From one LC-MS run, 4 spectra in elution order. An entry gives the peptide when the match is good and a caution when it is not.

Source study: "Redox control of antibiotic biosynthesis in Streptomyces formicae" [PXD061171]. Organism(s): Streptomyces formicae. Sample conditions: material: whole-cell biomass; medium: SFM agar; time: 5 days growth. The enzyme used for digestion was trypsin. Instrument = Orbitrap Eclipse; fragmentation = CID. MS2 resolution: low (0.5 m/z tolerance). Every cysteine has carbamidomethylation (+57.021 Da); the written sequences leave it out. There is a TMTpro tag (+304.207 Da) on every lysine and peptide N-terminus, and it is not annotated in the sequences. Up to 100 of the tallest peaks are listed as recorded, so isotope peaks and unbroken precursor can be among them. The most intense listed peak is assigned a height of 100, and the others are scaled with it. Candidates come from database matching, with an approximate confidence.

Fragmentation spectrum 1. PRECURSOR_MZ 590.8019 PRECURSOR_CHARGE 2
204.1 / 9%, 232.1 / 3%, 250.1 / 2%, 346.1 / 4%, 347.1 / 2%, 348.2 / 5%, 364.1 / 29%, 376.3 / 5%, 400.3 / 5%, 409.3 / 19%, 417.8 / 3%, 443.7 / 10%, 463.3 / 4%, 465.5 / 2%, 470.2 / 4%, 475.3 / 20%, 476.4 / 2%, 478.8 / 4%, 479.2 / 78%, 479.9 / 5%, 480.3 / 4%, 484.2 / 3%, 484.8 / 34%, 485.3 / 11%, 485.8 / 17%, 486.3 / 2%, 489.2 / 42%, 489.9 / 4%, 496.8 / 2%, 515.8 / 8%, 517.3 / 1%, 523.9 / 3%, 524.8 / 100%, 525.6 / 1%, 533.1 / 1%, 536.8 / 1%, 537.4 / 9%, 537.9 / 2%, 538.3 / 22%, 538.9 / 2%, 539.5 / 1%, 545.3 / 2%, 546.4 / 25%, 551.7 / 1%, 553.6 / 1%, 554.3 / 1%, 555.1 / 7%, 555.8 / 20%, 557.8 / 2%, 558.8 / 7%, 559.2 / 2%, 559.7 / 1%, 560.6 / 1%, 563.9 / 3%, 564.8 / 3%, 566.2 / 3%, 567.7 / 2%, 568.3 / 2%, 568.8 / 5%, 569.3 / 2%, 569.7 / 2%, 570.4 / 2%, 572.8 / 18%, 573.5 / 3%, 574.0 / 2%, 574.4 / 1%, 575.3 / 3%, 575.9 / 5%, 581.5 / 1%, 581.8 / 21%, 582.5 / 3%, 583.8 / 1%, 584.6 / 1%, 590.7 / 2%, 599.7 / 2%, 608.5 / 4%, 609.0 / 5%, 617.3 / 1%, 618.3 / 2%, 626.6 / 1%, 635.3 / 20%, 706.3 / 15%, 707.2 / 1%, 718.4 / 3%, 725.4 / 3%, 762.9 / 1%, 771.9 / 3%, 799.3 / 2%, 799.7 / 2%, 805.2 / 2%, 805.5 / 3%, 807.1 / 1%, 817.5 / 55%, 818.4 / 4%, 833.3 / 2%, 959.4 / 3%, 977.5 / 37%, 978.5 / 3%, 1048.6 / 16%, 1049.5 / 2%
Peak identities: {"204.1": "y2", "364.1": "y3", "463.3": "y4", "635.3": "y6", "706.3": "y7", "805.5": "y8", "376.3": "b1", "475.3": "b2", "546.4": "b3", "718.4": "b5", "817.5": "b6", "977.5": "b7", "1048.6": "b8", "346.1": "y3-H2O", "348.2": "a1", "581.8": "prec-H2O++", "476.4": "b2 M+1", "707.2": "y7 M+1", "818.4": "b6 M+1", "978.5": "b7 M+1", "1049.5": "b8 M+1"}
Match: AVADGVCAN
Certainty: secure
Not ruled out: -
Molecular formula: C42[13C]7H82N12[15N]2O17S | Calculated mass: 1179.5879 Da | Precursor neutral mass: 1179.589 Da

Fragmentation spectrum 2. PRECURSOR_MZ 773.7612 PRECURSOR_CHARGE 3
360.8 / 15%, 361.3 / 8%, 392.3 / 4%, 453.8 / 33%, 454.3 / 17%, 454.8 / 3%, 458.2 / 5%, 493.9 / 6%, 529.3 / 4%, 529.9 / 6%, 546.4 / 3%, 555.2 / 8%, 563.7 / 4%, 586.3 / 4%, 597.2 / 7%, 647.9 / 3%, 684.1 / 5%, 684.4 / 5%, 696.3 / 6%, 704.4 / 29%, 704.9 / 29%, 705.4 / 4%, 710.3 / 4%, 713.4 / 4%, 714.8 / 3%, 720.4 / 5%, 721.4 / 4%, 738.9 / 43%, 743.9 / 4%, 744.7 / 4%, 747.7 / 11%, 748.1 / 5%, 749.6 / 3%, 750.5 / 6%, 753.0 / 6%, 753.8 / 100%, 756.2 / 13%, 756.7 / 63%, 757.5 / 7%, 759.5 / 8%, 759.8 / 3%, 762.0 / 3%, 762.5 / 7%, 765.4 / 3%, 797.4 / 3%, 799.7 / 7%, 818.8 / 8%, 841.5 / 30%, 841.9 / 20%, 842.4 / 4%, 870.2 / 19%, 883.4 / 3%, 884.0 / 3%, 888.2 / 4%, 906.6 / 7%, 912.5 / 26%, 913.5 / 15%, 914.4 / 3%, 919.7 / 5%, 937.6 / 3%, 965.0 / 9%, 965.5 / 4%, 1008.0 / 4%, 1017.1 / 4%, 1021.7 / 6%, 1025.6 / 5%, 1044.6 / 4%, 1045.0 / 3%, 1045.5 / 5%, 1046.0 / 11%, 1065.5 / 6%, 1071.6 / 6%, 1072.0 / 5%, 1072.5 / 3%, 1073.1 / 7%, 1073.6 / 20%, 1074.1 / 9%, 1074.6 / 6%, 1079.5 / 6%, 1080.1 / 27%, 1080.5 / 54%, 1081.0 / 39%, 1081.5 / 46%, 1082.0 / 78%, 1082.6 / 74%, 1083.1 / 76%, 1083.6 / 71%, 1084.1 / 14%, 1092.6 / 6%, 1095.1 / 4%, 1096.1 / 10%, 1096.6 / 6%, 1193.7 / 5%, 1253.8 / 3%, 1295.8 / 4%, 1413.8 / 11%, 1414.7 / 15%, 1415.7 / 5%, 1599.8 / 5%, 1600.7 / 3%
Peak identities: {"720.4": "y3", "360.8": "y3++", "906.6": "y5", "453.8": "y5++", "1021.7": "y6", "1092.6": "y7", "1193.7": "y8", "647.9": "y9++", "704.4": "y10++", "762.0": "y11++", "392.3": "b1", "555.2": "b2", "684.4": "b3", "797.4": "b4", "912.5": "b5", "1025.6": "b6", "1413.8": "b10", "1599.8": "b12", "1073.1": "b14++", "913.5": "b5 M+1", "1600.7": "b12 M+1"}
Match: SYEIDLTTAN(+0.98)ADKLR
Certainty: probable
Not ruled out: -
Molecular formula: C89[13C]14H169N21[15N]4O34 | Calculated mass: 2318.2615 Da | Precursor neutral mass: 2318.262 Da

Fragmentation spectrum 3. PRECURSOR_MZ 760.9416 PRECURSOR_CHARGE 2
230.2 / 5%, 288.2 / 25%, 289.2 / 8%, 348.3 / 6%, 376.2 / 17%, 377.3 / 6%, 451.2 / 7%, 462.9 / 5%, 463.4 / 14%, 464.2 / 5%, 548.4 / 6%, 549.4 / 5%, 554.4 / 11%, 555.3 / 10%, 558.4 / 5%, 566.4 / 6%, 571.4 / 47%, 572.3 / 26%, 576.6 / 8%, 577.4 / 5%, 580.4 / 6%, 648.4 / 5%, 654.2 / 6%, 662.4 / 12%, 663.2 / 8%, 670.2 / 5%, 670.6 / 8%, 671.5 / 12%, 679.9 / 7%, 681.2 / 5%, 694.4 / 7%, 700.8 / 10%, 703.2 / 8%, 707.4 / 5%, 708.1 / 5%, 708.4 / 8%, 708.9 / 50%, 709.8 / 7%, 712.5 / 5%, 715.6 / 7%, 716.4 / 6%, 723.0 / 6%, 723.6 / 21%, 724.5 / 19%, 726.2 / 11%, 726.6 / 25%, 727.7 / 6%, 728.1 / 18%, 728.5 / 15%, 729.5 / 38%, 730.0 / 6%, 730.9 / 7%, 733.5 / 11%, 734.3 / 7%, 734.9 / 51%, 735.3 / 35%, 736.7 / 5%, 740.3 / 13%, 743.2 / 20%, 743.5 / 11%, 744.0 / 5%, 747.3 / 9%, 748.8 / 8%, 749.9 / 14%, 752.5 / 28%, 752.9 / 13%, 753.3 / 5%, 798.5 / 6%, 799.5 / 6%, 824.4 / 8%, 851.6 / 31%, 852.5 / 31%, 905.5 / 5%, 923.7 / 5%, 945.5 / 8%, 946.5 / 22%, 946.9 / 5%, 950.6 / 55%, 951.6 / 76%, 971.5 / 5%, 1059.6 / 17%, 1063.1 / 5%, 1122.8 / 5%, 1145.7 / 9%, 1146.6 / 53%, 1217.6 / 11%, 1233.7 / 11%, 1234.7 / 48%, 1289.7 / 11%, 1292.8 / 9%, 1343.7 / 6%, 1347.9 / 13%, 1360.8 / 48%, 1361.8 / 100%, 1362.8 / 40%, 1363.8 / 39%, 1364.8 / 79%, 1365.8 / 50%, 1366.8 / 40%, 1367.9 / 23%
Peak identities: {"288.2": "y2", "571.4": "y5", "670.6": "y6", "798.5": "y7", "945.5": "y8", "1145.7": "y10", "376.2": "b1", "463.4": "b2", "723.6": "b4", "851.6": "b5", "950.6": "b6", "1233.7": "b9", "554.4": "y5-NH3", "558.4": "b3-H2O", "348.3": "a1", "548.4": "a3", "464.2": "b2 M+1"}
Match: ASLFQVPGELR
Certainty: favoured
Not ruled out: -
Precursor neutral mass: 1519.869 Da

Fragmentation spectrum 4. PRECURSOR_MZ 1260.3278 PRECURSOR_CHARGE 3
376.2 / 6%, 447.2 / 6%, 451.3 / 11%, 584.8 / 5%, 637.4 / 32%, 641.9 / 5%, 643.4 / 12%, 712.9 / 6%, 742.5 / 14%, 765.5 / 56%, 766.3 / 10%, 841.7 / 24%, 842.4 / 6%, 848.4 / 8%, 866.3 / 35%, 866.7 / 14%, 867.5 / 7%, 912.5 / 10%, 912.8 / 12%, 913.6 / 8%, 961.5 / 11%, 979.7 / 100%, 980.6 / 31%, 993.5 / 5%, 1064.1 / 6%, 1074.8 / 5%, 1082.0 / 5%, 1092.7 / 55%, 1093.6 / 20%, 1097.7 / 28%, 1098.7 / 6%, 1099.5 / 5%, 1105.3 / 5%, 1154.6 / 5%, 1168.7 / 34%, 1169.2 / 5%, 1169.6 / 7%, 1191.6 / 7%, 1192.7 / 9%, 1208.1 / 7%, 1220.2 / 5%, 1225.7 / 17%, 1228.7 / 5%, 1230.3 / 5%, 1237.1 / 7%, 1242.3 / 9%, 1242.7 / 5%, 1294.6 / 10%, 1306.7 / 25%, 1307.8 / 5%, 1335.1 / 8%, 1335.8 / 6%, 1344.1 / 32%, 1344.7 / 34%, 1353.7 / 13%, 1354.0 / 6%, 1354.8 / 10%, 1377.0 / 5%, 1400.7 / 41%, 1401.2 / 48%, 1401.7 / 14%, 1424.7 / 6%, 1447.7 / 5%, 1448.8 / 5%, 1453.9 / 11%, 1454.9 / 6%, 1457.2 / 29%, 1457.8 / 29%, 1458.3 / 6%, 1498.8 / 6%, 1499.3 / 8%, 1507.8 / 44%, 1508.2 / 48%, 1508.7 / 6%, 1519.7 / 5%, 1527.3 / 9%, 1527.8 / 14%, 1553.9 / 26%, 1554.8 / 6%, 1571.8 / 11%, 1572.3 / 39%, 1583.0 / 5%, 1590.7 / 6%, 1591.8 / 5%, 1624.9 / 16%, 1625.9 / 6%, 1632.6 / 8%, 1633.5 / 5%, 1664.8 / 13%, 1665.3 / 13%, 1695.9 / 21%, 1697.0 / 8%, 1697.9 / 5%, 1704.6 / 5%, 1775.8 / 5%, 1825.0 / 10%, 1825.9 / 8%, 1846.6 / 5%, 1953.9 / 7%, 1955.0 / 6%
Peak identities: -
Match: unidentified
Precursor neutral mass: 3777.962 Da